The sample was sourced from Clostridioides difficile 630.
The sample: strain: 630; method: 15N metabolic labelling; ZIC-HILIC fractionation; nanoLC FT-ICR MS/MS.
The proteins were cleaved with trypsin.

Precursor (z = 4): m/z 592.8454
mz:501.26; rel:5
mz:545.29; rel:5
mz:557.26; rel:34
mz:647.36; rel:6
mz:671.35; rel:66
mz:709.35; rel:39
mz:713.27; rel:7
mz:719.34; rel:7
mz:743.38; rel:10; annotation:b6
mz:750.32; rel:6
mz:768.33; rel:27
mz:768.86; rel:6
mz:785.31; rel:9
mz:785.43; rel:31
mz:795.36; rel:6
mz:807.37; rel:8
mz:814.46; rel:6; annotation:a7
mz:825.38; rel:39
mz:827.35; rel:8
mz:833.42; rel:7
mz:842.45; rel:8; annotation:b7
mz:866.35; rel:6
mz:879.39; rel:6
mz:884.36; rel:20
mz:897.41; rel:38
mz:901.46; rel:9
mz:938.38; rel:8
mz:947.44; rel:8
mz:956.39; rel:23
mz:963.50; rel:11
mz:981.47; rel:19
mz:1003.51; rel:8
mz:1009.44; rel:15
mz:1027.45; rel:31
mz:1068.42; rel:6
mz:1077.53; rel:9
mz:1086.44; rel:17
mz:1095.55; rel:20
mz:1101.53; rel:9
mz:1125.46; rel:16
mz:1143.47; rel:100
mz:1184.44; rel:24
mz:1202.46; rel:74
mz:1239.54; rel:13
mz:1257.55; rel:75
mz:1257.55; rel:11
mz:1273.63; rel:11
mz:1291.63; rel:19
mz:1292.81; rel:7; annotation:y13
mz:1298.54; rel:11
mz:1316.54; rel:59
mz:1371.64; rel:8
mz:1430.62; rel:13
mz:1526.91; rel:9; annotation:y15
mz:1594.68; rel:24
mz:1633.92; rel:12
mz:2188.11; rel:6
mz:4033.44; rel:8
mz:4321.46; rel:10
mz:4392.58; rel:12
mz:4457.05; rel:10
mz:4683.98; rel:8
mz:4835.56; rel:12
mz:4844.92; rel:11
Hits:
1. RPVFENVYAGLSGPAIKPIALR, 55%
2. none of these, 45%